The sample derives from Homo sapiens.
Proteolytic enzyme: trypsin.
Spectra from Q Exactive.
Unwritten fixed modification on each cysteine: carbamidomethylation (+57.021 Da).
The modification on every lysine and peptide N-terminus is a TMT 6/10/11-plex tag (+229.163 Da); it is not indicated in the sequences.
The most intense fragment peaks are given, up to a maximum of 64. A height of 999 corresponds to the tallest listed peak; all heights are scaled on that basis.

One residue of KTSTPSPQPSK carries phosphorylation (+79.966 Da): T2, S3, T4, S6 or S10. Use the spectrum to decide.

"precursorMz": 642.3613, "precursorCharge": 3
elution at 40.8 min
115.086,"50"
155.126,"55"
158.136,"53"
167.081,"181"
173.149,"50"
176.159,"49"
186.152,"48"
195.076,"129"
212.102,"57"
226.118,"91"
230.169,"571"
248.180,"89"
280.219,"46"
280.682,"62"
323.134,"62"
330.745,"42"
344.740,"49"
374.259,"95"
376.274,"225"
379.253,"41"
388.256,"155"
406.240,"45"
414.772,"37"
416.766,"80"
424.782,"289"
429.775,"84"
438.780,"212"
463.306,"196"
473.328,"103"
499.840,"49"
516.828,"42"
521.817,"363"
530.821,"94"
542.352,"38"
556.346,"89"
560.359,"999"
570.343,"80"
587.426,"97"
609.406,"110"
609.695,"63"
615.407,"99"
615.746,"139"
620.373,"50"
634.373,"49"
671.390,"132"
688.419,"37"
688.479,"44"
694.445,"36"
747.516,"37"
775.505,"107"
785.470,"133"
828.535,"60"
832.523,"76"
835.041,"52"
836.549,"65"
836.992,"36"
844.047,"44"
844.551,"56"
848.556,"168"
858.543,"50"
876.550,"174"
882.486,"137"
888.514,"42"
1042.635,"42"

The site of modification is S6; the peptide is KTSTPS[+79.9663]PQPSK. Judged by b4++ at 438.780 and b4+ at 876.550, the fit is to S6 and not to T4. S6 fits b3++ at 388.256, b4++ at 438.780 and b4+ at 876.550; the alternative, S3, fails to. Putting the modification on S6 matches b3++ at 388.256, b4++ at 438.780 and b4+ at 876.550; putting it on T2 does not.

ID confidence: firm, 98%
Fragment assignments:
* 560.359 = y3+
* 230.169 = tag ion
* 521.817 = b6-H3PO4++
* 376.274 = y1+
* 438.780 = b4++
* 463.306 = y2+
* 876.550 = b4+
* 848.556 = a4+
* 388.256 = b3++
* 785.470 = y5+
* 671.390 = y4-NH3+
* 775.505 = b3+
* 587.426 = b1+
* 226.118 = int. PQ
* 429.775 = b4-H2O++
* 570.343 = b7-H3PO4++
* 609.695 = p-H3PO4+++
* 280.682 = y3++
* 858.543 = b4-H2O+
* 634.373 = b8-H3PO4++
* 344.740 = b2++
* 688.479 = b2+
* 1042.635 = b6-H3PO4+
* 379.253 = b3-H2O++
* 542.352 = y3-H2O+
* 688.419 = y4+
* 747.516 = a3+